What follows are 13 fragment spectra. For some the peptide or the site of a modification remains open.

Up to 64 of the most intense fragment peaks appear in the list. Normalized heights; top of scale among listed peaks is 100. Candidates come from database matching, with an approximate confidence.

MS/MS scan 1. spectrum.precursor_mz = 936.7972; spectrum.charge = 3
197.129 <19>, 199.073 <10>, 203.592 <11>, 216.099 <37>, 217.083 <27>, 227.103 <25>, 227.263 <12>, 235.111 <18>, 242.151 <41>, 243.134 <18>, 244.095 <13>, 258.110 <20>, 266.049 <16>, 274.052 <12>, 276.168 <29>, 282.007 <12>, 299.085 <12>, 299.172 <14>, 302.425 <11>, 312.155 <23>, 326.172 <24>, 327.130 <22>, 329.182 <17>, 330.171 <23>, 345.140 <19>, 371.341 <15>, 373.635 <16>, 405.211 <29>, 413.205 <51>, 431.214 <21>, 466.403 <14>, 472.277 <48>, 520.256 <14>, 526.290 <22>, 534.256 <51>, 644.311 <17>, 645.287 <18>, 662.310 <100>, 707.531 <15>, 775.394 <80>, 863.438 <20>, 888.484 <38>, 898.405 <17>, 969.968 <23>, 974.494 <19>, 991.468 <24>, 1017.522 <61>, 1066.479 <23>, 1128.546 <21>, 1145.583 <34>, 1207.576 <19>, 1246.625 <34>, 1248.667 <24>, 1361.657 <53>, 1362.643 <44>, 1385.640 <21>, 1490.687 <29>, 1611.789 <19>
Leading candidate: FAK[Carboxymethyl]DAASLESQLQDTQELLQEETR (confidence 0.35) / none of these (confidence 0.65)
Fragment ions:
int. DAA	258.110
y2	276.168
int. ESQ-18	327.130
int. SQL	329.182
int. ESQ	345.140
b3	405.211
y4	534.256
b6-18	644.311
b6-17	645.287
b6	662.310
y6	775.394
y7	888.484
b9	991.468
y8	1017.522
y9-17	1128.546
y9	1145.583
y10	1246.625
y11	1361.657

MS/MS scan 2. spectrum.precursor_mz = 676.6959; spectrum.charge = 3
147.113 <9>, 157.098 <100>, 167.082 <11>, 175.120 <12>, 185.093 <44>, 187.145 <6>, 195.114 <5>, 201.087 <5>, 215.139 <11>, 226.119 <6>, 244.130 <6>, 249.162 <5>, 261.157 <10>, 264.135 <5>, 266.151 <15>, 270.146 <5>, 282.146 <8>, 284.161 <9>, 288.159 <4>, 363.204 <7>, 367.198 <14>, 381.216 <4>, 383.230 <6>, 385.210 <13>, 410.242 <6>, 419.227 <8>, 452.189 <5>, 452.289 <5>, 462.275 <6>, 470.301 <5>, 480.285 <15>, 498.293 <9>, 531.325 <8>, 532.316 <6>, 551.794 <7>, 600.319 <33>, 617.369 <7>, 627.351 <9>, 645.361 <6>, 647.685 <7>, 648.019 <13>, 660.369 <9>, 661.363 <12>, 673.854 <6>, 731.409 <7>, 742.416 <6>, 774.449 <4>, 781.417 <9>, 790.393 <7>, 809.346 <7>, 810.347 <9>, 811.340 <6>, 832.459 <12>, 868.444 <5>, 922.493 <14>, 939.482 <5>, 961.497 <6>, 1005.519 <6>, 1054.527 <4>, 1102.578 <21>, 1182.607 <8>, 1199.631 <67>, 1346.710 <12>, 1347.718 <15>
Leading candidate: GVVGPQGARGFP[Oxidation]GTP[Oxidation]GLPGFK (confidence 0.15) / GVVGPQGARGFP[Oxidation]GTPGLP[Oxidation]GFK (confidence 0.15) / none of these (confidence 0.70)
Localization is not certain.
Fragment ions (top candidate):
y1	147.113
b2	157.098
b5	410.242
y7	731.409
y8	832.459

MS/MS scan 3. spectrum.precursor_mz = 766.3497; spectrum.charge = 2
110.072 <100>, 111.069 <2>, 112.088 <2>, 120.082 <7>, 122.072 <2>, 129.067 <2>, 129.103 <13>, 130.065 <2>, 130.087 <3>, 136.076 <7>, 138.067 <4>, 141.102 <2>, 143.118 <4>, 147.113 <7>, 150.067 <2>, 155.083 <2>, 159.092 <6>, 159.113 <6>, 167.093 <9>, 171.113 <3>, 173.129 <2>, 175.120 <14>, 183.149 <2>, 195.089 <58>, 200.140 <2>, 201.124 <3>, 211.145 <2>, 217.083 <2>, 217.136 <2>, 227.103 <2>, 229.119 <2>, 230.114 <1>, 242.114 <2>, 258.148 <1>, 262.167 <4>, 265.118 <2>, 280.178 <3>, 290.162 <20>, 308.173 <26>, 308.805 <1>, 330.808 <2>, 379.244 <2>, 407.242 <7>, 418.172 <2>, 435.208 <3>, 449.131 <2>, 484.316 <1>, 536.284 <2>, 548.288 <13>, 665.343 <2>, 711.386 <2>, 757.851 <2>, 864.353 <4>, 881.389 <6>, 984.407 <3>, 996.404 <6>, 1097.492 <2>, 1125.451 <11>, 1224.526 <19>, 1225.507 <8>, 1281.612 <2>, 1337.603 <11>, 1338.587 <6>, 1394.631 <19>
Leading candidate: HGIVEDW[Dioxidation]DLMER (confidence 0.90)
Fragment ions:
imm. H	110.072
imm. R-17	112.088
int. GI-28	143.118
imm. W	159.092
a2	167.093
int. GI	171.113
y1	175.120
b2	195.089
int. VE-28	201.124
int. VE	229.119
a3	280.178
b3-18	290.162
b3	308.173
a4	379.244
b4	407.242
y3-17	418.172
y3	435.208
int. DW[Dioxidation]D	449.131
b5	536.284
y4	548.288
y6-17	864.353
y6	881.389
b8	984.407
y7	996.404
b9	1097.492
y8	1125.451
y9	1224.526
y10	1337.603
y11	1394.631

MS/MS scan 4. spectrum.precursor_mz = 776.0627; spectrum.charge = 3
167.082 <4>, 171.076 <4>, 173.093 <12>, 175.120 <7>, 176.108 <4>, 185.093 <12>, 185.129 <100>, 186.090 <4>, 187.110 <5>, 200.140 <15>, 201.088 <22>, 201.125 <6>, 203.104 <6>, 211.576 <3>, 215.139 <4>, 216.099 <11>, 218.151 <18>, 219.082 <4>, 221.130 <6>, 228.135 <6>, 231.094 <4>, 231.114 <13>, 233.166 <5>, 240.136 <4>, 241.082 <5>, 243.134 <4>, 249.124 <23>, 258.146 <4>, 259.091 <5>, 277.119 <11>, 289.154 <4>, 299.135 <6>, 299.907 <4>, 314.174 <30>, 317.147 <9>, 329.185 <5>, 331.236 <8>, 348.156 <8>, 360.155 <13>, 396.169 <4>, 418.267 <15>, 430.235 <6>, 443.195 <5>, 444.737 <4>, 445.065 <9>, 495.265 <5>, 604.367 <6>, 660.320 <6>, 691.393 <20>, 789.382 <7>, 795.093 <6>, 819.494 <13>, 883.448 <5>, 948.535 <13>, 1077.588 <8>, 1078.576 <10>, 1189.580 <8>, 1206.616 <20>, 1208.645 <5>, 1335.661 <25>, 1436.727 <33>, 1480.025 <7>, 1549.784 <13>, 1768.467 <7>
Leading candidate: IAEFTTNLTEEEEKSK[Carboxymethyl]SLAK (confidence 0.75) / none of these (confidence 0.25)
Fragment ions:
int. AE-28	173.093
int. TT-18	185.093
b2	185.129
y2-18	200.140
int. AE	201.088
y2-17	201.125
int. TT	203.104
int. LT	215.139
int. TN	216.099
y2	218.151
int. FT-28	221.130
int. NL	228.135
int. FT-18	231.114
int. EK-18	240.136
int. EE-18	241.082
int. FT	249.124
int. EK	258.146
int. EE	259.091
int. EF	277.119
int. TTN-18	299.135
b3	314.174
int. TTN	317.147
int. TNL	329.185
y3	331.236
int. AEF	348.156
y4	418.267
y5	604.367
y6	691.393
y7	819.494
y8	948.535
y9	1077.588
y10-17	1189.580
y10	1206.616
y11	1335.661
y12	1436.727
y13	1549.784

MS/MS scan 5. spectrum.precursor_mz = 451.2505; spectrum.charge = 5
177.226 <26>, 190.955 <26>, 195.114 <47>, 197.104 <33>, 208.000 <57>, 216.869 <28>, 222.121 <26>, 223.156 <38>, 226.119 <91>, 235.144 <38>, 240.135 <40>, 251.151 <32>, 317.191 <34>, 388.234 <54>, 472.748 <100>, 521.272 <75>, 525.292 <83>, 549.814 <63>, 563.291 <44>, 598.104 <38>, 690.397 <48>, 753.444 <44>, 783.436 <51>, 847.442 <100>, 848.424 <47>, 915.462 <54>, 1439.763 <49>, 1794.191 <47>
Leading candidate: GRPKAPQVYTIPPPKEQM[Oxidation]AK (confidence 0.35) / none of these (confidence 0.65)
Fragment ions:
b2-17	197.104
y8^2+	472.748
y9^2+	521.272
b10^2+	549.814
y7-64	783.436
y7	847.442

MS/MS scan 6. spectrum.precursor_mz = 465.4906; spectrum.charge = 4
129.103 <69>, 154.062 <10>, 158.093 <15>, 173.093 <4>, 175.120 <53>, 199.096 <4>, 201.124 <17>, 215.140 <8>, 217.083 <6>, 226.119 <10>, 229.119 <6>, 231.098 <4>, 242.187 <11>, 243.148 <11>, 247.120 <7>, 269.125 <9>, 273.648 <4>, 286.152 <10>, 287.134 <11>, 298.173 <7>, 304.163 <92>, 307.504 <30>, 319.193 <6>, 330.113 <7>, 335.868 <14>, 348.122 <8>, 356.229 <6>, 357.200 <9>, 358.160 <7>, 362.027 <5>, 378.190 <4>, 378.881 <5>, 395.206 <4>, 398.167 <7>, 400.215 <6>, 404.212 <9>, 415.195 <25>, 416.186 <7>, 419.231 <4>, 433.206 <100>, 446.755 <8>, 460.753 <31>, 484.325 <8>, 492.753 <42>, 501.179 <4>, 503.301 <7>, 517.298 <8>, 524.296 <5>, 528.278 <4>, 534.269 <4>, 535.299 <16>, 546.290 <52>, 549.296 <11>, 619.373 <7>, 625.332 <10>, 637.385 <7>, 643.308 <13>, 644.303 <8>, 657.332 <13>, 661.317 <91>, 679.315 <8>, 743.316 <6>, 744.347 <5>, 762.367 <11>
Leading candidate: LKNKH[Oxidation]EAM[Oxidation]ITDLEER (confidence 0.85) / none of these (confidence 0.15)
Fragment ions:
y1-17	158.093
y1	175.120
int. DL-28	201.124
int. IT	215.140
int. TD	217.083
int. DL	229.119
b2	242.187
int. KN	243.148
y4^2+	273.648
y2-18	286.152
y2-17	287.134
y2	304.163
b5^2+	319.193
int. EAM[Oxidation]-18	330.113
int. EAM[Oxidation]	348.122
b3	356.229
int. DLE	358.160
b10^3+	400.215
y3-18	415.195
b7^2+	419.231
y3	433.206
b4	484.325
b8^2+	492.753
int. H[Oxidation]EAM[Oxidation]	501.179
int. KNKH[Oxidation]	524.296
y4-18	528.278
y4	546.290
b9^2+	549.296
b5-18	619.373
b5	637.385
y5-18	643.308
b11^2+	657.332
y5	661.317
y11-18^2+	679.315
y6	762.367

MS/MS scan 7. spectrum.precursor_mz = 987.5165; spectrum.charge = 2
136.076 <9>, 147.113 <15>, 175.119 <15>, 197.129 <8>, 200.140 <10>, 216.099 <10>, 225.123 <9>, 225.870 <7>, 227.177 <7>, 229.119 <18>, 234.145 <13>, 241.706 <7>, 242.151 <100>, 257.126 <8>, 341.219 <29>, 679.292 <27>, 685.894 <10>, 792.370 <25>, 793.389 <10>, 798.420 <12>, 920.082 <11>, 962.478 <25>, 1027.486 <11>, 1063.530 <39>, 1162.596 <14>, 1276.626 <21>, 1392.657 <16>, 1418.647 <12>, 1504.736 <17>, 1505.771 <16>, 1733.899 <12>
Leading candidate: LQVELDNVTGLLS[Formyl]QSDSK (confidence 0.45) / LQVELDNVTGLLSQS[Formyl]DSK (confidence 0.45) / none of these (confidence 0.10)
Localization is not certain.
Fragment ions (top candidate):
y1	147.113
int. QS	216.099
b2-17	225.123
int. LL	227.177
int. VE	229.119
y2	234.145
b2	242.151
b3	341.219
y6	679.292
y7	792.370
y9	962.478
y10	1063.530
y11	1162.596
y12	1276.626
y14	1504.736

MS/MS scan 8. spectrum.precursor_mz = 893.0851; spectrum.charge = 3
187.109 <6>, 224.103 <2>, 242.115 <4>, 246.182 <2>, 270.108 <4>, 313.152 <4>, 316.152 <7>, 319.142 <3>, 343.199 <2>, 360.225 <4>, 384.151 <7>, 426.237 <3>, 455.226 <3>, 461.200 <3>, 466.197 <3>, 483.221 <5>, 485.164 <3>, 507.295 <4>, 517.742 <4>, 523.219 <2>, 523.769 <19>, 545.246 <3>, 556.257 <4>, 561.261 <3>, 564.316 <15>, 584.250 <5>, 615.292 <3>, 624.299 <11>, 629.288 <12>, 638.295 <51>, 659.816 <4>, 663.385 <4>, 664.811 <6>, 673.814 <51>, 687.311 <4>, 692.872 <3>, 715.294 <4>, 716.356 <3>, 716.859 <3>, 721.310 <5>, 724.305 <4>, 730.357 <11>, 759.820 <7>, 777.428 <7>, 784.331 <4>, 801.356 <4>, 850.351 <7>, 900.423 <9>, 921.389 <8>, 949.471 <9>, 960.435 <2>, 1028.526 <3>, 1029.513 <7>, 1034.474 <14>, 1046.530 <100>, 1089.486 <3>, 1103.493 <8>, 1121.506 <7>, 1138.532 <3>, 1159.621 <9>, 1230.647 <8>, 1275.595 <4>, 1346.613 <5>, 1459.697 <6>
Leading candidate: unknown

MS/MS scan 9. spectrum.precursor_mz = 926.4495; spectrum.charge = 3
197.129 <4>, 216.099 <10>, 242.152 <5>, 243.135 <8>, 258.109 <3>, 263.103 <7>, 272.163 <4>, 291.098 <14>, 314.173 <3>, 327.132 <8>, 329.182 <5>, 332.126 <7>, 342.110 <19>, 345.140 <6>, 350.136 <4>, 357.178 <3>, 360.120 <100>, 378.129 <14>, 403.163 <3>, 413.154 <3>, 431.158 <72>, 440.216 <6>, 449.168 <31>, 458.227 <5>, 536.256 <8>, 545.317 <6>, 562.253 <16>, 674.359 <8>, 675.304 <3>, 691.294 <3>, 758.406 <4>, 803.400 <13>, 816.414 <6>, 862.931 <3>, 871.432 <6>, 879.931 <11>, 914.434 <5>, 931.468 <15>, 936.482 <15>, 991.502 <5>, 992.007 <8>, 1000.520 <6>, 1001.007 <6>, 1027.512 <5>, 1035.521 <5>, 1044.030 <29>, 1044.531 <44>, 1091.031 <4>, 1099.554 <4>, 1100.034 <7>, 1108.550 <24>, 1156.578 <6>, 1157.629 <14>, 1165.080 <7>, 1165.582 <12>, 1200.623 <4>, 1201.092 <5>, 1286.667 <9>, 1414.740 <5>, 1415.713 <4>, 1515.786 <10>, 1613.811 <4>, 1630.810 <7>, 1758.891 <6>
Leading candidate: [Formyl]-DFSALESQLQDTQELLQEENRQK (confidence 0.85) / none of these (confidence 0.15)
Fragment ions:
int. SQ	216.099
int. QL	242.152
int. LE	243.135
int. QE	258.109
a2	263.103
int. SAL	272.163
b2	291.098
int. ALE	314.173
int. ESQ-18	327.132
int. SQL	329.182
int. ESQ	345.140
a3	350.136
int. LQD	357.178
b3-18	360.120
b3	378.129
b4-18	431.158
b4	449.168
int. LESQ	458.227
y4	545.317
b5	562.253
y5	674.359
b6	691.294
y12^2+	758.406
y6	803.400
y14-17^2+	871.432
y14^2+	879.931
y7-17	914.434
y7	931.468
y15^2+	936.482
y16-18^2+	991.502
y16-17^2+	992.007
y16^2+	1000.520
y8-17	1027.512
y17-17^2+	1035.521
y17^2+	1044.030
y8	1044.531
y18-18^2+	1099.554
y18-17^2+	1100.034
y18^2+	1108.550
y19-17^2+	1156.578
y9	1157.629
y19^2+	1165.080
y19^2+ isotope	1165.582
y20^2+	1200.623
y10	1286.667
y11	1414.740
y12	1515.786
y13	1630.810
y14	1758.891

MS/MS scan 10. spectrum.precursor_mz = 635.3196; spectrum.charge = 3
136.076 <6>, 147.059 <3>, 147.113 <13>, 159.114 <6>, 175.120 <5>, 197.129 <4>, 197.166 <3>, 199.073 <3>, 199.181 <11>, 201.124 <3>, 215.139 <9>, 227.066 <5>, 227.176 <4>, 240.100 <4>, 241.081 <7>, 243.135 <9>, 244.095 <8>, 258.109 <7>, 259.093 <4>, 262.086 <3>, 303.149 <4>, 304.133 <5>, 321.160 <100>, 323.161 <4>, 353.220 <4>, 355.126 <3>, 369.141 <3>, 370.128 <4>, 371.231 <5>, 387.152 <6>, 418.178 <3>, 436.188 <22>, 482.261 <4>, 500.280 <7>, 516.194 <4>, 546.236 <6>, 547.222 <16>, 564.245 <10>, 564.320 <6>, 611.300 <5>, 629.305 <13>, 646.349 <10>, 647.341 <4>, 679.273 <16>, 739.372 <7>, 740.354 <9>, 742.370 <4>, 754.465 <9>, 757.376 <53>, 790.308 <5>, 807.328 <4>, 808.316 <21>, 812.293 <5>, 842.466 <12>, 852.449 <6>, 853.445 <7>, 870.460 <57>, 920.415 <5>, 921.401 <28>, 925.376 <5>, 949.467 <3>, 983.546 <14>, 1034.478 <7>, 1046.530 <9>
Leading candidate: KLEEEQIILEDQN[Deamidated]C[Propionamide]K (confidence 0.99)
Fragment ions:
y1	147.113
int. II-28	199.181
int. LE-28	215.139
int. II	227.176
int. EQ-18	240.100
int. EE-18	241.081
int. LE	243.135
int. DQ	244.095
int. EQ	258.109
int. EE	259.093
y2-18	303.149
y2-17	304.133
y2	321.160
b3-18	353.220
int. EEQ-18	369.141
b3	371.231
int. EEQ	387.152
y3-18	418.178
y3	436.188
b4-18	482.261
int. EEEQ	516.194
y4-18	546.236
y4-17	547.222
y4	564.245
b5-18	611.300
y5	679.273
b6-18	739.372
b6-17	740.354
b6	757.376
y6-18	790.308
y6	808.316
a7	842.466
b7-18	852.449
b7	870.460
y7	921.401
b8	983.546
y8	1034.478

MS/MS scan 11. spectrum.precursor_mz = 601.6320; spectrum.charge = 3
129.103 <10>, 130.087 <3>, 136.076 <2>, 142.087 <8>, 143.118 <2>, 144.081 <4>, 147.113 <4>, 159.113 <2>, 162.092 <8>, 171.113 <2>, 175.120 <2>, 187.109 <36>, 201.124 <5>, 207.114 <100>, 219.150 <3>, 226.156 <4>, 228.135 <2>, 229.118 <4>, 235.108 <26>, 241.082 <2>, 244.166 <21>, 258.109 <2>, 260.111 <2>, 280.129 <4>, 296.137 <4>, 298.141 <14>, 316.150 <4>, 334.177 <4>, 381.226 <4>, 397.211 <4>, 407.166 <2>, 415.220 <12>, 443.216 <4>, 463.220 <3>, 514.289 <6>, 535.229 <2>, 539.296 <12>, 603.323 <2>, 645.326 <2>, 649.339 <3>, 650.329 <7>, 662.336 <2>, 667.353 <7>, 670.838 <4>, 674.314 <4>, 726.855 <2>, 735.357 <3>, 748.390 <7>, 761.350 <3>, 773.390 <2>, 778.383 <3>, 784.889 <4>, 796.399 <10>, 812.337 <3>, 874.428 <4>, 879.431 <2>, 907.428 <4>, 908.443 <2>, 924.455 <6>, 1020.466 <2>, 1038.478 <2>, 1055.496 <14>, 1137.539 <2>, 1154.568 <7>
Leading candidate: SFVEK[Carboxymethyl]VMQEQGTHPK (confidence 0.75) / none of these (confidence 0.25)
Fragment ions:
y1-18	129.103
y1-17	130.087
y1	147.113
int. VE-28	201.124
a2	207.114
y2-18	226.156
int. VE	229.118
b2	235.108
y2	244.166
int. QE	258.109
int. GTH	296.137
int. EK[Carboxymethyl]-18	298.141
int. EK[Carboxymethyl]	316.150
b3	334.177
y3	381.226
int. VEK[Carboxymethyl]-18	397.211
int. VEK[Carboxymethyl]	415.220
b4	463.220
int. VEK[Carboxymethyl]V	514.289
y5	539.296
y6-18	649.339
y6-17	650.329
y6	667.353
y11^2+	670.838
y12^2+	735.357
b6	748.390
y7-18	778.383
y13^2+	784.889
y7	796.399
b7	879.431
y8-17	907.428
y8	924.455
y9-17	1038.478
y9	1055.496
y10-17	1137.539
y10	1154.568

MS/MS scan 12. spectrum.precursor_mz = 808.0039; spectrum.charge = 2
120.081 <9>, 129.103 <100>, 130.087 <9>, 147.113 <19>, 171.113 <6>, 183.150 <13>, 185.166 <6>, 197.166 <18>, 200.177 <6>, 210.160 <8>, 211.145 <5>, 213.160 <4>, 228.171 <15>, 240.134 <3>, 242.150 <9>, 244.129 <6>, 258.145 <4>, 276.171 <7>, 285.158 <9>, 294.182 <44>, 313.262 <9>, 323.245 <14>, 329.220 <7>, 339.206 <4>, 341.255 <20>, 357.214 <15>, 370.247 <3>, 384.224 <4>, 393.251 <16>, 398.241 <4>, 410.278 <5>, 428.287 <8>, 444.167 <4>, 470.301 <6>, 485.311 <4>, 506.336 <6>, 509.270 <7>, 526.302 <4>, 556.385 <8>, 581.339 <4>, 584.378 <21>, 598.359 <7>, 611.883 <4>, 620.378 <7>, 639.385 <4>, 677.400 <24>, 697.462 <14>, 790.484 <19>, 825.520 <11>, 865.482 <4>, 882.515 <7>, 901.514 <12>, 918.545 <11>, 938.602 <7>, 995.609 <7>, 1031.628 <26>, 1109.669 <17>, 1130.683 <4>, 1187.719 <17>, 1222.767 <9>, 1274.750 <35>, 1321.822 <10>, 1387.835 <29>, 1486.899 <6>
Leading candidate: KVLILAC[Trioxidation]LVALALAR (confidence 0.35) / none of these (confidence 0.65)
Fragment ions:
a2	200.177
b2-18	210.160
b2-17	211.145
b2	228.171
a3	313.262
b3-18	323.245
b3	341.255
y11^2+	581.339
b12-17^2+	620.378
y12	1274.750
y13	1387.835
y14	1486.899

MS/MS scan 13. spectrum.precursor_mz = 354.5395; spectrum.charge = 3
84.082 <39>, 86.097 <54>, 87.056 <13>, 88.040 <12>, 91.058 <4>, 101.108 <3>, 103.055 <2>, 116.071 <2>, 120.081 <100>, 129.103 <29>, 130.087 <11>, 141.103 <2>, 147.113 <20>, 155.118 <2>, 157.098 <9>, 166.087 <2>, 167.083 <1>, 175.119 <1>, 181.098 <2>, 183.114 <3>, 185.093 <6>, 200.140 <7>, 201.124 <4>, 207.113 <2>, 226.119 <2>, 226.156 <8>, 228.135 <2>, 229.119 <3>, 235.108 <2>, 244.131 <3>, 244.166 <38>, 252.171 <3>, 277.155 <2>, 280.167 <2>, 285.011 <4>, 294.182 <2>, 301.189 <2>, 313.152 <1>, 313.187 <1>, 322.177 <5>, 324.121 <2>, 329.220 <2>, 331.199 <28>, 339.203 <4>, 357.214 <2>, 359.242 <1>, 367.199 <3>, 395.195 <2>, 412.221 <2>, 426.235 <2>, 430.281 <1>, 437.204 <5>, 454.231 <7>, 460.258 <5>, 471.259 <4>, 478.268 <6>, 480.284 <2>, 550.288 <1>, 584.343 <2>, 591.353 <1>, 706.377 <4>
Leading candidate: SLRNLFSPK (confidence 0.90)
Fragment ions:
imm. K-17	84.082
imm. L/I	86.097
imm. N	87.056
imm. K	101.108
imm. F	120.081
y1-18	129.103
y1-17	130.087
y1	147.113
y3-18^2+	157.098
int. SP-18	167.083
b2-18	183.114
int. SP	185.093
int. NL-28	200.140
b2	201.124
int. FS-28	207.113
y2-18	226.156
int. NL	228.135
int. FS	235.108
y2	244.166
y3-18	313.187
y3	331.199
y4-18	460.258
y4	478.268
y5	591.353

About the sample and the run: The sample originates from Homo sapiens. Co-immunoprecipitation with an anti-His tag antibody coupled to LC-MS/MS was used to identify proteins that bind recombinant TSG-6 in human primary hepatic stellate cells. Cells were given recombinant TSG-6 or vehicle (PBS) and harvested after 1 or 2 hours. Conditions of this sample: material: primary hepatic stellate cells; treatment: vehicle (PBS); time: 2 h; extract: anti-His tag co-immunoprecipitation. The protease here was trypsin. Instrument: Orbitrap Fusion (fragmentation by HCD).